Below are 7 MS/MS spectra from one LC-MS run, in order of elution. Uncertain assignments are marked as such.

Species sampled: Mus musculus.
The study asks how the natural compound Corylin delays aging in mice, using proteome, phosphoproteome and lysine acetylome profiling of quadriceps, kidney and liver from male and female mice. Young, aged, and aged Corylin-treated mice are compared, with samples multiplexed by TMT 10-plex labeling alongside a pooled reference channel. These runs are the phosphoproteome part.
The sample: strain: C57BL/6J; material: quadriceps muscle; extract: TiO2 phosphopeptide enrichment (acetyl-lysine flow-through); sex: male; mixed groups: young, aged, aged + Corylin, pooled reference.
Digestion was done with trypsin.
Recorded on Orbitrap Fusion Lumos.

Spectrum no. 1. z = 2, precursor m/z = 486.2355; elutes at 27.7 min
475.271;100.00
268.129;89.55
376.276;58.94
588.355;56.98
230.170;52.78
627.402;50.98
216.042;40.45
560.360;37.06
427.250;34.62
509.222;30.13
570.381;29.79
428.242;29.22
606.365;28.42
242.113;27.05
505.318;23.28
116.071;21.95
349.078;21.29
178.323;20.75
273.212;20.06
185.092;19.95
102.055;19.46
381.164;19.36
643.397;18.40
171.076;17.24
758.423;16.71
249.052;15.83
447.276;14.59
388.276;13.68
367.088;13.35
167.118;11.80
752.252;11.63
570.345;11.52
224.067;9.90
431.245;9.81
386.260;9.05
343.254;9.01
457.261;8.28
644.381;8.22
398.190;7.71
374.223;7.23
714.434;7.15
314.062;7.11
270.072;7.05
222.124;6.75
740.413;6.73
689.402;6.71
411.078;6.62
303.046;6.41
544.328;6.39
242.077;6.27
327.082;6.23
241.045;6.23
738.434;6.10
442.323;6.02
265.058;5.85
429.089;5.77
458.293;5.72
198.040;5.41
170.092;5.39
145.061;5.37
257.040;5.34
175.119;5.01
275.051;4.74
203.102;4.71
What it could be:
#1 (+229.16)-SGTITS(+79.97)P [confident, 99%]
Modifications: a TMT 6/10/11-plex tag on the N-terminus and phosphorylation on S6
Calculated monoisotopic mass: 970.4575 Da
Explained intensity: 30%
Bond coverage: 5 of 6
Fragment matches:
475.271;100.00 <b3+>
268.129;89.55 <unassigned>
376.276;58.94 <unassigned>
588.355;56.98 <b4+>
230.170;52.78 <whole tag>
627.402;50.98 <unassigned>
216.042;40.45 <unassigned>
560.360;37.06 <a4+>
427.250;34.62 <unassigned>
509.222;30.13 <unassigned>
570.381;29.79 <unassigned>
428.242;29.22 <unassigned>
606.365;28.42 <unassigned>
242.113;27.05 <unassigned>
505.318;23.28 <unassigned>
116.071;21.95 <y1+>
349.078;21.29 <unassigned>
178.323;20.75 <unassigned>
273.212;20.06 <unassigned>
185.092;19.95 <y2-H3PO4+>
102.055;19.46 <unassigned>
381.164;19.36 <unassigned>
643.397;18.40 <unassigned>
171.076;17.24 <unassigned>
758.423;16.71 <b6-H3PO4+>
249.052;15.83 <unassigned>
447.276;14.59 <a3+>
388.276;13.68 <unassigned>
367.088;13.35 <unassigned>
167.118;11.80 <unassigned>
752.252;11.63 <unassigned>
570.345;11.52 <b4-H2O+>
224.067;9.90 <unassigned>
431.245;9.81 <unassigned>
386.260;9.05 <unassigned>
343.254;9.01 <unassigned>
457.261;8.28 <b3-H2O+>
644.381;8.22 <unassigned>
398.190;7.71 <unassigned>
374.223;7.23 <b2+>
714.434;7.15 <unassigned>
314.062;7.11 <unassigned>
270.072;7.05 <unassigned>
222.124;6.75 <unassigned>
740.413;6.73 <unassigned>
689.402;6.71 <b5+>
411.078;6.62 <unassigned>
303.046;6.41 <unassigned>
544.328;6.39 <unassigned>
242.077;6.27 <unassigned>
327.082;6.23 <unassigned>
241.045;6.23 <unassigned>
738.434;6.10 <unassigned>
442.323;6.02 <unassigned>
265.058;5.85 <y2-H2O+>
429.089;5.77 <unassigned>
458.293;5.72 <unassigned>
198.040;5.41 <unassigned>
170.092;5.39 <unassigned>
145.061;5.37 <unassigned>
257.040;5.34 <unassigned>
175.119;5.01 <unassigned>
275.051;4.74 <unassigned>
203.102;4.71 <unassigned>

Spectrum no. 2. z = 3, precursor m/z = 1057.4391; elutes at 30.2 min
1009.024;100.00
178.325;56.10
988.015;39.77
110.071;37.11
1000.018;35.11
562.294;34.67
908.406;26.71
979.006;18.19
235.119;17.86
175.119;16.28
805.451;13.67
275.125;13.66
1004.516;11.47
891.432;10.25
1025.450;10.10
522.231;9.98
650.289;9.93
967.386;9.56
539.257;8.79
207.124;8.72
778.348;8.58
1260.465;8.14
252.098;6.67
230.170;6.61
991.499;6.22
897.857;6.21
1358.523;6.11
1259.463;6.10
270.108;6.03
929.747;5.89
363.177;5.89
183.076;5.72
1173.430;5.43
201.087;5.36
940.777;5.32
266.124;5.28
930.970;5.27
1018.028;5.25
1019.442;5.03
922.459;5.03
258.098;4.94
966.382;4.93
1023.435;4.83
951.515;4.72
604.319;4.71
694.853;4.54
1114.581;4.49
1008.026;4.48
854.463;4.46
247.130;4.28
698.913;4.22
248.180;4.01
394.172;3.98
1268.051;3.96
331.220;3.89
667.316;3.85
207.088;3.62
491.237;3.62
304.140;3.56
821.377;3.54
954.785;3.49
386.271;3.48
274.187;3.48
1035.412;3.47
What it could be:
#1 (+42.01)-ASSPHQQLLHHHS(+79.97)TEVSC(+45.99)DSSGDSNSVR [possible, 55%]
#2 (+42.01)-ASSPHQQLLHHHST(+79.97)EVSC(+45.99)DSSGDSNSVR [possible, 40%]
The doubt is over which residue is modified.
Fragment matches, assuming the first:
1009.024;100.00 <unassigned>
178.325;56.10 <unassigned>
988.015;39.77 <unassigned>
110.071;37.11 <immonium H>
1000.018;35.11 <unassigned>
562.294;34.67 <y5+>
908.406;26.71 <y9+>
979.006;18.19 <unassigned>
235.119;17.86 <unassigned>
175.119;16.28 <y1+>
805.451;13.67 <unassigned>
275.125;13.66 <unassigned>
1004.516;11.47 <b9+>
891.432;10.25 <b8+>
1025.450;10.10 <b18-H3PO4++>
522.231;9.98 <b5+>
650.289;9.93 <b6+>
967.386;9.56 <unassigned>
539.257;8.79 <unassigned>
207.124;8.72 <unassigned>
778.348;8.58 <b7+>
1260.465;8.14 <y12+ iso1>
252.098;6.67 <unassigned>
230.170;6.61 <unassigned>
991.499;6.22 <unassigned>
897.857;6.21 <y17-H3PO4++>
1358.523;6.11 <y13+>
1259.463;6.10 <y12+>
270.108;6.03 <b3-H2O+>
929.747;5.89 <unassigned>
363.177;5.89 <int(PHQ)>
183.076;5.72 <b2-H2O+>
1173.430;5.43 <unassigned>
201.087;5.36 <b2+>
940.777;5.32 <unassigned>
266.124;5.28 <unassigned>
930.970;5.27 <unassigned>
1018.028;5.25 <unassigned>
1019.442;5.03 <unassigned>
922.459;5.03 <unassigned>
258.098;4.94 <unassigned>
966.382;4.93 <y18-H3PO4++>
1023.435;4.83 <y10+>
951.515;4.72 <unassigned>
604.319;4.71 <int(PHQQL)>
694.853;4.54 <unassigned>
1114.581;4.49 <unassigned>
1008.026;4.48 <unassigned>
854.463;4.46 <unassigned>
247.130;4.28 <unassigned>
698.913;4.22 <unassigned>
248.180;4.01 <unassigned>
394.172;3.98 <unassigned>
1268.051;3.96 <unassigned>
331.220;3.89 <unassigned>
667.316;3.85 <unassigned>
207.088;3.62 <unassigned>
491.237;3.62 <int(PHQQ)>
304.140;3.56 <unassigned>
821.377;3.54 <y8+>
954.785;3.49 <unassigned>
386.271;3.48 <unassigned>
274.187;3.48 <y2+>
1035.412;3.47 <unassigned>

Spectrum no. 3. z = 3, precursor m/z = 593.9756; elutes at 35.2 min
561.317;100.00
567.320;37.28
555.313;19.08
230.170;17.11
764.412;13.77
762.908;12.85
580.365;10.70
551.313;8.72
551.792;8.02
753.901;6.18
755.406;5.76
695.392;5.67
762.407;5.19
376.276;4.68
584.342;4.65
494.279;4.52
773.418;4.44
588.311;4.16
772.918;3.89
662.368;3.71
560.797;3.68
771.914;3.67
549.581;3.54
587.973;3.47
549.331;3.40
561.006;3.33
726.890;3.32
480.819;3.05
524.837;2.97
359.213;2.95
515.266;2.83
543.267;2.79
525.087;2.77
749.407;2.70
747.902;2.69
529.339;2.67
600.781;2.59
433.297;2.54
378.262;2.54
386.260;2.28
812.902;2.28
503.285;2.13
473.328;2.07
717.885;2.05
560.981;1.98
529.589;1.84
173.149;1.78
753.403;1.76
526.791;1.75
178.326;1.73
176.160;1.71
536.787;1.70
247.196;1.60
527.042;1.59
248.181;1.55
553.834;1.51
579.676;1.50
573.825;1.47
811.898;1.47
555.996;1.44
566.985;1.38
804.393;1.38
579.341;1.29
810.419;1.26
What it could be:
#1 (+229.16)-ES(+79.97)SK(+229.16)DDFGK(+229.16) [possible, 50%]
#2 (+229.16)-ESS(+79.97)K(+229.16)DDFGK(+229.16) [possible, 45%]
The doubt is over which residue is modified.
Fragment matches, assuming the first:
561.317;100.00 <p-H3PO4+++>
567.320;37.28 <unassigned>
555.313;19.08 <unassigned>
230.170;17.11 <whole tag>
764.412;13.77 <unassigned>
762.908;12.85 <unassigned>
580.365;10.70 <y3+>
551.313;8.72 <unassigned>
551.792;8.02 <b6-H3PO4++>
753.901;6.18 <unassigned>
755.406;5.76 <unassigned>
695.392;5.67 <y4+>
762.407;5.19 <unassigned>
376.276;4.68 <y1+>
584.342;4.65 <y6++>
494.279;4.52 <b5-H3PO4++>
773.418;4.44 <unassigned>
588.311;4.16 <p-H2O+++ iso1>
772.918;3.89 <unassigned>
662.368;3.71 <y8-H3PO4++>
560.797;3.68 <unassigned>
771.914;3.67 <unassigned>
549.581;3.54 <unassigned>
587.973;3.47 <p-H2O+++>
549.331;3.40 <unassigned>
561.006;3.33 <unassigned>
726.890;3.32 <unassigned>
480.819;3.05 <unassigned>
524.837;2.97 <unassigned>
359.213;2.95 <b1+>
515.266;2.83 <b3-H3PO4+>
543.267;2.79 <b5++>
525.087;2.77 <unassigned>
749.407;2.70 <unassigned>
747.902;2.69 <unassigned>
529.339;2.67 <unassigned>
600.781;2.59 <b6++>
433.297;2.54 <y2+>
378.262;2.54 <unassigned>
386.260;2.28 <unassigned>
812.902;2.28 <unassigned>
503.285;2.13 <unassigned>
473.328;2.07 <unassigned>
717.885;2.05 <unassigned>
560.981;1.98 <unassigned>
529.589;1.84 <unassigned>
173.149;1.78 <unassigned>
753.403;1.76 <unassigned>
526.791;1.75 <unassigned>
178.326;1.73 <unassigned>
176.160;1.71 <unassigned>
536.787;1.70 <unassigned>
247.196;1.60 <unassigned>
527.042;1.59 <unassigned>
248.181;1.55 <unassigned>
553.834;1.51 <unassigned>
579.676;1.50 <unassigned>
573.825;1.47 <unassigned>
811.898;1.47 <unassigned>
555.996;1.44 <unassigned>
566.985;1.38 <unassigned>
804.393;1.38 <unassigned>
579.341;1.29 <unassigned>
810.419;1.26 <y5+>

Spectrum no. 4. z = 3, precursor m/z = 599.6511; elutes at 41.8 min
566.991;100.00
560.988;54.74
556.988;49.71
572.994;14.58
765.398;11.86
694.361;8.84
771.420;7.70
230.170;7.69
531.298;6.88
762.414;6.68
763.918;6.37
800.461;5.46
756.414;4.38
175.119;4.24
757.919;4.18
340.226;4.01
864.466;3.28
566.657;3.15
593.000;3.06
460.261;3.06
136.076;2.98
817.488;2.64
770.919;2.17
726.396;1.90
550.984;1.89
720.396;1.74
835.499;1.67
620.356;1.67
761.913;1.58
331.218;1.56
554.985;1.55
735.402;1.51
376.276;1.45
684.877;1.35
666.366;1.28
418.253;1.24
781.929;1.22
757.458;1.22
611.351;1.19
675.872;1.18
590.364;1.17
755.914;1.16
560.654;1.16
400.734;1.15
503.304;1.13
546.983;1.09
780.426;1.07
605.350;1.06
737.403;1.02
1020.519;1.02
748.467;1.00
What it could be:
#1 (+229.16)-TEAYAVSS(+79.97)FK(+229.16)R [likely, 75%]
#2 (+229.16)-TEAYAVS(+79.97)SFK(+229.16)R [unlikely, 25%]
The doubt is over which residue is modified.
Fragment matches, assuming the first:
566.991;100.00 <p-H3PO4+++>
560.988;54.74 <unassigned>
556.988;49.71 <unassigned>
572.994;14.58 <unassigned>
765.398;11.86 <b5+>
694.361;8.84 <b4+>
771.420;7.70 <unassigned>
230.170;7.69 <whole tag>
531.298;6.88 <b3+>
762.414;6.68 <unassigned>
763.918;6.37 <unassigned>
800.461;5.46 <unassigned>
756.414;4.38 <unassigned>
175.119;4.24 <y1+>
757.919;4.18 <unassigned>
340.226;4.01 <y3++>
864.466;3.28 <b6+>
566.657;3.15 <unassigned>
593.000;3.06 <unassigned>
460.261;3.06 <b2+>
136.076;2.98 <immonium Y>
817.488;2.64 <unassigned>
770.919;2.17 <unassigned>
726.396;1.90 <unassigned>
550.984;1.89 <unassigned>
720.396;1.74 <unassigned>
835.499;1.67 <y5-H3PO4+>
620.356;1.67 <y9-H3PO4++>
761.913;1.58 <unassigned>
331.218;1.56 <b1+>
554.985;1.55 <unassigned>
735.402;1.51 <unassigned>
376.276;1.45 <unassigned>
684.877;1.35 <y10-H3PO4++>
666.366;1.28 <a4+>
418.253;1.24 <y5-H3PO4++>
781.929;1.22 <unassigned>
757.458;1.22 <unassigned>
611.351;1.19 <unassigned>
675.872;1.18 <unassigned>
590.364;1.17 <unassigned>
755.914;1.16 <unassigned>
560.654;1.16 <unassigned>
400.734;1.15 <unassigned>
503.304;1.13 <a3+>
546.983;1.09 <unassigned>
780.426;1.07 <unassigned>
605.350;1.06 <unassigned>
737.403;1.02 <a5+>
1020.519;1.02 <b8-H3PO4+>
748.467;1.00 <y4-H3PO4+>

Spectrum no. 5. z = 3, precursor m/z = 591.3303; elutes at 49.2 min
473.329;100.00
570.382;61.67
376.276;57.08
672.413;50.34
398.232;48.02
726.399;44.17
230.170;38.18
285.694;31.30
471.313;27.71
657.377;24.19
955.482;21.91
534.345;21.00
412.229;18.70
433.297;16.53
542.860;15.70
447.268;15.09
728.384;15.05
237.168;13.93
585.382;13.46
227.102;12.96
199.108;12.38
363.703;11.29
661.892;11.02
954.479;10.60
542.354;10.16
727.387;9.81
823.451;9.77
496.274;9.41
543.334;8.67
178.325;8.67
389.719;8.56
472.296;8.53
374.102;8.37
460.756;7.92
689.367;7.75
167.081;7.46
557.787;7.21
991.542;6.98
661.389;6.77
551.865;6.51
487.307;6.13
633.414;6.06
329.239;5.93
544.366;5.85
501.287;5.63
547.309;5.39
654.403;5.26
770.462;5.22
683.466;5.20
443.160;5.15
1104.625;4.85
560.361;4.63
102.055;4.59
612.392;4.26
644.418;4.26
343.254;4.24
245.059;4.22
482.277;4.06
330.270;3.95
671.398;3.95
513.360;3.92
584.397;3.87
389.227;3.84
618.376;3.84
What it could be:
#1 (+229.16)-VVDNS(+79.97)PPALPPK(+229.16) [confident, 99%]
Modifications: a TMT 6/10/11-plex tag on the N-terminus, phosphorylation on S5 and a TMT 6/10/11-plex tag on K12
Calculated monoisotopic mass: 1770.9687 Da
Explained intensity: 44%
Bond coverage: 7 of 11
Fragment matches:
473.329;100.00 <y2+>
570.382;61.67 <y3+>
376.276;57.08 <y1+>
672.413;50.34 <unassigned>
398.232;48.02 <unassigned>
726.399;44.17 <b5-H3PO4+>
230.170;38.18 <whole tag>
285.694;31.30 <y3++>
471.313;27.71 <unassigned>
657.377;24.19 <b4+>
955.482;21.91 <unassigned>
534.345;21.00 <unassigned>
412.229;18.70 <unassigned>
433.297;16.53 <unassigned>
542.860;15.70 <unassigned>
447.268;15.09 <unassigned>
728.384;15.05 <unassigned>
237.168;13.93 <y2++>
585.382;13.46 <unassigned>
227.102;12.96 <unassigned>
199.108;12.38 <unassigned>
363.703;11.29 <unassigned>
661.892;11.02 <unassigned>
954.479;10.60 <unassigned>
542.354;10.16 <unassigned>
727.387;9.81 <unassigned>
823.451;9.77 <b6-H3PO4+>
496.274;9.41 <unassigned>
543.334;8.67 <b3+>
178.325;8.67 <unassigned>
389.719;8.56 <unassigned>
472.296;8.53 <unassigned>
374.102;8.37 <unassigned>
460.756;7.92 <unassigned>
689.367;7.75 <unassigned>
167.081;7.46 <unassigned>
557.787;7.21 <unassigned>
991.542;6.98 <b8-H3PO4+>
661.389;6.77 <unassigned>
551.865;6.51 <unassigned>
487.307;6.13 <unassigned>
633.414;6.06 <unassigned>
329.239;5.93 <b1+>
544.366;5.85 <unassigned>
501.287;5.63 <unassigned>
547.309;5.39 <unassigned>
654.403;5.26 <unassigned>
770.462;5.22 <unassigned>
683.466;5.20 <y4+>
443.160;5.15 <unassigned>
1104.625;4.85 <b9-H3PO4+>
560.361;4.63 <unassigned>
102.055;4.59 <unassigned>
612.392;4.26 <unassigned>
644.418;4.26 <unassigned>
343.254;4.24 <unassigned>
245.059;4.22 <unassigned>
482.277;4.06 <unassigned>
330.270;3.95 <unassigned>
671.398;3.95 <unassigned>
513.360;3.92 <unassigned>
584.397;3.87 <unassigned>
389.227;3.84 <unassigned>
618.376;3.84 <unassigned>

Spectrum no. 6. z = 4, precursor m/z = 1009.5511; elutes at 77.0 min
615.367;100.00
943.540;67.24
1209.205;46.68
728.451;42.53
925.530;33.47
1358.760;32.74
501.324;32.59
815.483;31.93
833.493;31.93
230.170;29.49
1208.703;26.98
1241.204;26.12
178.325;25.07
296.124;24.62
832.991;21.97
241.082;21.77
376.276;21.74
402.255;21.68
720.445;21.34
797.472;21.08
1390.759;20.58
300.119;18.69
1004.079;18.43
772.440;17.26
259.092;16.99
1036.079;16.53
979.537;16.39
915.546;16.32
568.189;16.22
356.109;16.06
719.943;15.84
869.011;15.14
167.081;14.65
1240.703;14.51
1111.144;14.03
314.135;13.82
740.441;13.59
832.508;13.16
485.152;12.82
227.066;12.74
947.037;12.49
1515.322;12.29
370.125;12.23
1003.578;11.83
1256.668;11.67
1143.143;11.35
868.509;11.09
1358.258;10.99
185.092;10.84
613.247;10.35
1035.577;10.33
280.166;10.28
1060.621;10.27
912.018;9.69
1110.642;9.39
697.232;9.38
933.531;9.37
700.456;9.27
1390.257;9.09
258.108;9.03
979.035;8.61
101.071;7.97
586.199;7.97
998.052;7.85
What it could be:
#1 (+229.16)-TAVNISQPSEPSDPVTILAENVPPRIELSVEM(+15.99)K(+229.16) [probable, 90%]
Modifications: a TMT 6/10/11-plex tag on the N-terminus, oxidation on M32 and a TMT 6/10/11-plex tag on K33
Calculated monoisotopic mass: 4034.1651 Da
Explained intensity: 68%
Bond coverage: 12 of 32
Fragment matches:
615.367;100.00 <b4+>
943.540;67.24 <b7+>
1209.205;46.68 <y20-CH4SO++ iso1>
728.451;42.53 <b5+>
925.530;33.47 <b7-H2O+>
1358.760;32.74 <y23-CH4SO++ iso1>
501.324;32.59 <b3+>
815.483;31.93 <b6+>
833.493;31.93 <unassigned>
230.170;29.49 <whole tag>
1208.703;26.98 <y20-CH4SO++>
1241.204;26.12 <y20++ iso1>
178.325;25.07 <unassigned>
296.124;24.62 <int(PSE-H2O)>
832.991;21.97 <unassigned>
241.082;21.77 <unassigned>
376.276;21.74 <y1+>
402.255;21.68 <b2+>
720.445;21.34 <unassigned>
797.472;21.08 <b6-H2O+>
1390.759;20.58 <y23++ iso1>
300.119;18.69 <int(PSD)>
1004.079;18.43 <y16-CH4SO++ iso1>
772.440;17.26 <y11++>
259.092;16.99 <unassigned>
1036.079;16.53 <y16++ iso1>
979.537;16.39 <y15++ iso1>
915.546;16.32 <a7+>
568.189;16.22 <unassigned>
356.109;16.06 <unassigned>
719.943;15.84 <unassigned>
869.011;15.14 <unassigned>
167.081;14.65 <unassigned>
1240.703;14.51 <y20++>
1111.144;14.03 <unassigned>
314.135;13.82 <int(PSE)>
740.441;13.59 <y11-CH4SO++>
832.508;13.16 <unassigned>
485.152;12.82 <unassigned>
227.066;12.74 <unassigned>
947.037;12.49 <y15-CH4SO++>
1515.322;12.29 <unassigned>
370.125;12.23 <unassigned>
1003.578;11.83 <y16-CH4SO++>
1256.668;11.67 <b10+>
1143.143;11.35 <unassigned>
868.509;11.09 <unassigned>
1358.258;10.99 <y23-CH4SO++>
185.092;10.84 <unassigned>
613.247;10.35 <int(PSEPSD)>
1035.577;10.33 <y16++>
280.166;10.28 <unassigned>
1060.621;10.27 <unassigned>
912.018;9.69 <unassigned>
1110.642;9.39 <unassigned>
697.232;9.38 <unassigned>
933.531;9.37 <y6-H2O+>
700.456;9.27 <a5+>
1390.257;9.09 <y23++>
258.108;9.03 <unassigned>
979.035;8.61 <y15++>
101.071;7.97 <immonium Q>
586.199;7.97 <unassigned>
998.052;7.85 <unassigned>

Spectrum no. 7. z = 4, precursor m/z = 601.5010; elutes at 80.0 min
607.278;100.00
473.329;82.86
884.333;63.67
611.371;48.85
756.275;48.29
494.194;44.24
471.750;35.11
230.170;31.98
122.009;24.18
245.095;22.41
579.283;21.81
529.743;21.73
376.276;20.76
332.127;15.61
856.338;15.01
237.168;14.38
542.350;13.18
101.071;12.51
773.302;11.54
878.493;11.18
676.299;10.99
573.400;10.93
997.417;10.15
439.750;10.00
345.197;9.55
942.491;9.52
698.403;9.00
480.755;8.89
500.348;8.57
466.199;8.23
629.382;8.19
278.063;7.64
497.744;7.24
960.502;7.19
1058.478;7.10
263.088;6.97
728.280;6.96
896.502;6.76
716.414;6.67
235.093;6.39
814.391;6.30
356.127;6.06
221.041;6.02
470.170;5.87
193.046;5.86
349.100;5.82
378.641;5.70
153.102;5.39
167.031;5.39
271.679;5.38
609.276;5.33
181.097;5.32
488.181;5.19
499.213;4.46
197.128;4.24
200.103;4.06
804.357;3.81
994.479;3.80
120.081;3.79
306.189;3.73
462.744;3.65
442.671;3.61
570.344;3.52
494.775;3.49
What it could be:
#1 (+229.16)-DC(+45.99)LC(+45.99)QLC(+45.99)AQPM(+15.99)SSS(+79.97)PK(+229.16) [confident, 98%]
Modifications: a TMT 6/10/11-plex tag on the N-terminus, methylthio (MMTS) blocking on C2, methylthio (MMTS) blocking on C4, methylthio (MMTS) blocking on C7, oxidation on M11, phosphorylation on S14 and a TMT 6/10/11-plex tag on K16
Calculated monoisotopic mass: 2401.9748 Da
Explained intensity: 71%
Bond coverage: 10 of 15
Fragment matches:
607.278;100.00 <b3+>
473.329;82.86 <y2+>
884.333;63.67 <b5+>
611.371;48.85 <unassigned>
756.275;48.29 <b4+>
494.194;44.24 <b2+>
471.750;35.11 <unassigned>
230.170;31.98 <whole tag>
122.009;24.18 <unassigned>
245.095;22.41 <int(PM(+15.99))>
579.283;21.81 <a3+>
529.743;21.73 <y7++>
376.276;20.76 <y1+>
332.127;15.61 <int(PM(+15.99)S)>
856.338;15.01 <a5+>
237.168;14.38 <y2++>
542.350;13.18 <y3-H3PO4+>
101.071;12.51 <immonium Q>
773.302;11.54 <unassigned>
878.493;11.18 <unassigned>
676.299;10.99 <unassigned>
573.400;10.93 <unassigned>
997.417;10.15 <b6+>
439.750;10.00 <unassigned>
345.197;9.55 <b1+>
942.491;9.52 <unassigned>
698.403;9.00 <unassigned>
480.755;8.89 <y7-H3PO4++>
500.348;8.57 <unassigned>
466.199;8.23 <a2+>
629.382;8.19 <y4-H3PO4+>
278.063;7.64 <int(C(+45.99)Q)>
497.744;7.24 <y7-CH4SO++>
960.502;7.19 <y7-H3PO4+>
1058.478;7.10 <y7+>
263.088;6.97 <int(C(+45.99)L)>
728.280;6.96 <a4+>
896.502;6.76 <unassigned>
716.414;6.67 <y5-H3PO4+>
235.093;6.39 <int(C(+45.99)L-CO)>
814.391;6.30 <y5+>
356.127;6.06 <unassigned>
221.041;6.02 <int(C(+45.99)A)>
470.170;5.87 <unassigned>
193.046;5.86 <int(C(+45.99)A-CO)>
349.100;5.82 <int(C(+45.99)AQ)>
378.641;5.70 <unassigned>
153.102;5.39 <unassigned>
167.031;5.39 <unassigned>
271.679;5.38 <y3-H3PO4++>
609.276;5.33 <unassigned>
181.097;5.32 <unassigned>
488.181;5.19 <unassigned>
499.213;4.46 <unassigned>
197.128;4.24 <unassigned>
200.103;4.06 <int(AQ)>
804.357;3.81 <unassigned>
994.479;3.80 <y7-CH4SO+>
120.081;3.79 <unassigned>
306.189;3.73 <unassigned>
462.744;3.65 <unassigned>
442.671;3.61 <unassigned>
570.344;3.52 <unassigned>
494.775;3.49 <unassigned>